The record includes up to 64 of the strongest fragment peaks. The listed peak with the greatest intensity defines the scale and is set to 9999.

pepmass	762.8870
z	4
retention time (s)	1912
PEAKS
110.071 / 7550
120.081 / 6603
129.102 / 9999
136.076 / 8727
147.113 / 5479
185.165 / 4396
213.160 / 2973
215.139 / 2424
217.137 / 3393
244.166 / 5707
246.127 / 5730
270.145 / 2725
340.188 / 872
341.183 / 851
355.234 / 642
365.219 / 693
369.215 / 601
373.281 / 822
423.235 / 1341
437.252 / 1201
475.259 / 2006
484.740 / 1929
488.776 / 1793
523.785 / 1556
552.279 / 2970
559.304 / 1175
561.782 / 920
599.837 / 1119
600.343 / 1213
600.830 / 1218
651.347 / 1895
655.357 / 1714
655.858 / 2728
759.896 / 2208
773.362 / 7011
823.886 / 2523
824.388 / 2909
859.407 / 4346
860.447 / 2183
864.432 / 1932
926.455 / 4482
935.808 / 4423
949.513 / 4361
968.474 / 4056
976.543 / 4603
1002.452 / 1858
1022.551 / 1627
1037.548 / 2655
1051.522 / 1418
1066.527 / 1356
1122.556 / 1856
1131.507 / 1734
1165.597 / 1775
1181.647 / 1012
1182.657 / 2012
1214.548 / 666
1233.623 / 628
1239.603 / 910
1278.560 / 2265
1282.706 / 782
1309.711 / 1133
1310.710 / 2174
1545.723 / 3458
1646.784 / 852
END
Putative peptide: HQKIIEEAPATIATPAVFEHMEQC[Carbamidomethyl]AVK
Match probability: 90%
Molecular formula: C134H214N36O41S2
Theoretical neutral mass: 3047.5209 Da
Explained intensity: 40%
Cleavages seen: 9 of 26
Organism: Homo sapiens
Order not fixed by the main ion series: H1-A8, T11-I12, P15-V17, F18-E19, H20-V26
Peak identities: 110.07 Imm-H | 120.08 Imm-F | 129.10 y1-H2O | 147.11 y1 | 270.15 internal PAT | 341.18 internal APAT | 369.22 internal TPAV | 475.26 b8 2+ | 523.79 b9 2+ | 559.30 b10 2+ | 773.36 y13 2+ | 823.89 y14 2+ | 824.39 y14 2+ 13C | 859.41 y15 2+ | 949.51 b8 | 1002.45 y8 | 1278.56 y10 | 1545.72 y13

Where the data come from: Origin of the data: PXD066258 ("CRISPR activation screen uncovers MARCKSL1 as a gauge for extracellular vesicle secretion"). The sample originates from Homo sapiens. Cleaved with trypsin. Fragmentation | HCD.